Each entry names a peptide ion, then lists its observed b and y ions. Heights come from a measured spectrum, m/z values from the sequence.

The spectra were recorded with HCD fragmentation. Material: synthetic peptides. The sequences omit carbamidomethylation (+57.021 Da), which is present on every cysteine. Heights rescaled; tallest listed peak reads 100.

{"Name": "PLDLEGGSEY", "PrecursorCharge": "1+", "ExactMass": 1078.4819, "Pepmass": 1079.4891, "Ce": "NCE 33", "productMz": [326.171, 568.298, 439.255, 211.144, 898.415, 625.319, 769.373, 641.241, 682.341, 754.325, 311.124, 512.199], "RelativeIntensity": [100, 27, 25, 10, 7, 5, 5, 4, 4, 3, 2, 2], "label": ["b3", "b5", "b4", "b2", "b9", "b6", "b8", "y6", "b7", "y7", "y2", "y5"]}

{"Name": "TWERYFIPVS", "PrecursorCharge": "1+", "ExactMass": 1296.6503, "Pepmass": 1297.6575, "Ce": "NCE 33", "productMz": [573.278, 881.488, 288.134, 883.410, 996.494, 1192.615, 302.171, 736.341, 417.177, 415.255], "RelativeIntensity": [100, 97, 79, 79, 78, 65, 40, 26, 24, 12], "label": ["b4", "y7", "b2", "b6", "b7", "b9", "y3", "b5", "b3", "y4"]}

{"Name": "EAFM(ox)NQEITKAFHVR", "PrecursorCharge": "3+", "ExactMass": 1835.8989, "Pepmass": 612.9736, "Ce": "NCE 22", "productMz": [671.865, 745.383, 818.917, 614.844, 550.814, 201.087, 429.751, 486.293, 558.315, 379.227, 411.246, 629.352], "RelativeIntensity": [100, 62, 46, 31, 23, 15, 15, 15, 15, 8, 8, 8], "label": ["y11++", "y12++", "y13++", "y10++", "y9++", "b2", "y7++", "y8++", "y4", "y6++", "y3", "y5"]}

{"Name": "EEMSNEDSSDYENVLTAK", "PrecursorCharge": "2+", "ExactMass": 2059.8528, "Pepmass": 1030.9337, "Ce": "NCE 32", "productMz": [259.092, 432.282, 319.198, 1341.617, 1226.590, 218.150, 1139.558, 645.393, 937.499, 147.113, 1052.526, 774.436, 531.350, 1470.659, 390.133, 1671.734, 1584.702, 477.165, 591.208, 720.250, 1802.775, 922.309, 1124.368], "RelativeIntensity": [100, 83, 71, 47, 42, 36, 36, 31, 30, 29, 23, 21, 19, 19, 17, 14, 9, 8, 6, 4, 4, 3, 3], "label": ["b2", "y4", "y3", "y12", "y11", "y2", "y10", "y6", "y8", "y1", "y9", "y7", "y5", "y13", "b3", "y15", "y14", "b4", "b5", "b6", "y16", "b8", "b10"]}

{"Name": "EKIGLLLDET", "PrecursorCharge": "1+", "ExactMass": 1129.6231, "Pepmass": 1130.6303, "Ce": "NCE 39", "productMz": [371.229, 258.145, 428.250, 541.334, 654.419, 120.066, 249.108, 364.135, 767.503], "RelativeIntensity": [100, 86, 33, 23, 10, 3, 3, 3, 3], "label": ["b3", "b2", "b4", "b5", "b6", "y1", "y2", "y3", "b7"]}

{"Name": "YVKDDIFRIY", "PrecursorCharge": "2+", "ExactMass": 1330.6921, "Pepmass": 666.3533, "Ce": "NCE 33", "productMz": [941.473, 535.287, 1069.568, 826.446, 711.419, 598.335, 584.822, 263.139, 451.266, 519.274, 506.261, 182.081, 575.816, 1168.636, 621.288, 295.165, 734.372, 1150.625], "RelativeIntensity": [100, 89, 76, 41, 29, 23, 15, 10, 8, 8, 5, 4, 4, 4, 3, 2, 2, 1], "label": ["y7", "y8++", "y8", "y6", "y5", "y4", "y9++", "b2", "y3", "b8++", "b4", "y1", "b9++", "y9", "b5", "y2", "b6", "b9"]}

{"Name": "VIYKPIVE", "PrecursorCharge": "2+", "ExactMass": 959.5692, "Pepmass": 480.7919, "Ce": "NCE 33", "productMz": [457.266, 148.060, 748.424, 247.129, 213.160, 714.455, 585.361, 601.371, 861.508, 376.223, 504.318, 360.213, 813.523], "RelativeIntensity": [100, 33, 30, 29, 27, 18, 15, 13, 5, 3, 3, 2, 2], "label": ["y4", "y1", "y6", "y2", "b2", "b6", "y5", "b5", "y7", "b3", "b4", "y3", "b7"]}

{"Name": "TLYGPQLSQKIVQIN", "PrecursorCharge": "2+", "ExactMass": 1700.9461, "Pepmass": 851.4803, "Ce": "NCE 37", "productMz": [215.139, 133.061, 246.145, 1229.689, 374.203, 378.202, 714.451, 773.419, 929.541, 435.224, 1328.757, 660.335, 988.510, 473.272, 1042.625, 1116.605, 1324.758, 586.356, 860.451, 1267.737, 1456.816], "RelativeIntensity": [100, 83, 42, 10, 9, 9, 9, 9, 9, 8, 7, 6, 5, 4, 4, 4, 3, 2, 2, 2, 2], "label": ["b2", "y1", "y2", "b11", "y3", "b3", "y6", "b7", "y8", "b4", "b12", "b6", "b9", "y4", "y9", "b10", "y12", "y5", "b8", "y11", "b13"]}

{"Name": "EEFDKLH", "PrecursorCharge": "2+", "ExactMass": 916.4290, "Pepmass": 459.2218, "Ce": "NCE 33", "productMz": [156.077, 512.283, 659.351, 269.161, 330.179, 397.256, 259.092, 788.394, 394.701, 256.645, 762.367], "RelativeIntensity": [100, 39, 35, 29, 28, 24, 12, 4, 3, 2, 2], "label": ["y1", "y4", "y5", "y2", "y5++", "y3", "b2", "y6", "y6++", "y4++", "b6"]}

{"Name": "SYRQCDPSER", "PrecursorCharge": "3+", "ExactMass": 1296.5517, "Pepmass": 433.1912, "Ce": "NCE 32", "productMz": [488.246, 391.194, 175.119, 244.627, 524.235, 810.320, 407.204, 535.262, 605.767, 695.293, 268.135, 251.103, 304.162, 603.273, 405.664], "RelativeIntensity": [100, 25, 21, 19, 18, 13, 10, 10, 8, 6, 5, 3, 3, 3, 2], "label": ["y4", "y3", "y1", "y4++", "y8++", "b6", "b3", "b4", "y9++", "b5", "b4++", "b2", "y2", "y5", "b6++"]}

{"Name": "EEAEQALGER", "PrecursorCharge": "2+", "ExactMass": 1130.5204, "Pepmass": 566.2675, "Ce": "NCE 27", "productMz": [361.183, 545.304, 673.363, 873.442, 474.267, 802.405, 259.092, 175.119, 330.130, 304.162, 337.185, 437.225, 459.172, 658.268, 401.706, 587.231, 501.746, 771.352, 1002.485], "RelativeIntensity": [100, 100, 78, 77, 65, 40, 29, 14, 10, 7, 6, 6, 6, 5, 4, 3, 2, 2, 2], "label": ["y3", "y5", "y6", "y8", "y4", "y7", "b2", "y1", "b3", "y2", "y6++", "y8++", "b4", "b6", "y7++", "b5", "y9++", "b7", "y9"]}

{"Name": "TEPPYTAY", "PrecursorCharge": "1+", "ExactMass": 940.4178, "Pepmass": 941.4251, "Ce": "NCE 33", "productMz": [711.335, 614.282, 231.098, 354.166, 182.081, 253.118, 328.150, 425.203], "RelativeIntensity": [100, 9, 4, 2, 1, 1, 1, 1], "label": ["y6", "y5", "b2", "y3", "y1", "y2", "b3", "b4"]}

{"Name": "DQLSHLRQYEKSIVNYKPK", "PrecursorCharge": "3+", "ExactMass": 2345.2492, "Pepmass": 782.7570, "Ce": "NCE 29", "productMz": [244.166, 1052.053, 244.093, 147.113, 699.860, 988.005, 743.376, 995.547, 748.435, 849.452, 906.474, 571.291, 948.551, 372.261, 635.812, 799.918, 826.960, 883.502, 952.031, 1270.617, 489.759, 649.367], "RelativeIntensity": [100, 65, 32, 24, 21, 21, 18, 18, 15, 15, 15, 12, 12, 9, 9, 9, 9, 9, 9, 9, 6, 6], "label": ["y2", "b17++", "b2", "y1", "b11++", "b16++", "b12++", "y16++", "y6", "b14++", "b15++", "b9++", "y8", "y3", "b10++", "b13++", "y13++", "y14++", "y15++", "b10", "b8++", "y5"]}